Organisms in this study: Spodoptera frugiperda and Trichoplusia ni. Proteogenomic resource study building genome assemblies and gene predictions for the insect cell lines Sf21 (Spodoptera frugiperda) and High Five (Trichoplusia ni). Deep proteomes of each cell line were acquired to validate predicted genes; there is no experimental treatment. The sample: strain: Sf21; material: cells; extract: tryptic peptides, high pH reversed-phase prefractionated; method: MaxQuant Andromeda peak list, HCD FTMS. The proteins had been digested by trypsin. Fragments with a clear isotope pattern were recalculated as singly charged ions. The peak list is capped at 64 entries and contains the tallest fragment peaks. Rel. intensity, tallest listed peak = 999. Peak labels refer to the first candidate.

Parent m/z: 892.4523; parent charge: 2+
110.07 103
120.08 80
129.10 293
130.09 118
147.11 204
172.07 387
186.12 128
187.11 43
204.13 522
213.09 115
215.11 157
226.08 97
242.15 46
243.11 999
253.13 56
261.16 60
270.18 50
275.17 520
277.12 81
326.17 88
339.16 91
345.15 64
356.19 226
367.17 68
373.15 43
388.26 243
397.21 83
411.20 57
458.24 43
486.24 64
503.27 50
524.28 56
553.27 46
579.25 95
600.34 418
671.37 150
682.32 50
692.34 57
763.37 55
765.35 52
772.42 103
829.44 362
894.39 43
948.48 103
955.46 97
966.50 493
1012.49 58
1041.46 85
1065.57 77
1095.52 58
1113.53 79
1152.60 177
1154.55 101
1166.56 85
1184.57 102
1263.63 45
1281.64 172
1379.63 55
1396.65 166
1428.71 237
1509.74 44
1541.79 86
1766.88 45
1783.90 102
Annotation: 147.11 is y1 +K; 204.13 is y2 +G; 275.17 is y3 +A; 388.26 is y4 +I; 600.34 is y6 +PD; 671.37 is y7 +A; 772.42 is y8 +T; 829.44 is y9 +G; 966.50 is y10 +H; 1065.57 is y11 +V; 1152.60 is y12 +S; 1428.71 is y14 +FE; 1541.79 is y15 +L; 172.07 is b2 +NG; 243.11 is b3 +A; 356.19 is b4 +L; 955.46 is b9; 1012.49 is b10 +G; 1113.53 is b11 +T; 1184.57 is b12 +A; 1396.65 is b14 +PD; 1509.74 is b15 +I; 129.10 is y1-H2O; 130.09 is y1-NH3; 186.12 is y2-H2O; 187.11 is y2-NH3; 948.48 is y10-H2O; 524.28 is y11-H2O(2+); 226.08 is b3-NH3; 339.16 is b4-NH3; 486.24 is b5-NH3; 1095.52 is b11-H2O; 1166.56 is b12-H2O; 1379.63 is b14-NH3; 215.11 is a3; 1783.90 is precursor; 213.09 is internal-PD; 242.15 is internal-GAL; 261.16 is internal-LF; 277.12 is internal-FE; 326.17 is internal-PDI; 367.17 is internal-HGTA; 397.21 is internal-APDI; 110.07 is Imm-H; 120.08 is Imm-F
Putative peptide: NGALFESVHGTAPDIAGK
Estimated probability: 0.99
Also possible: none found
Modified residues: none
Formula: C78H122N22O26
Monoisotopic mass: 1782.8901 Da
Precursor error: -0.0 ppm
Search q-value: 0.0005
Residues the ladder does not order: N1-G2, F5-E6, P13-D14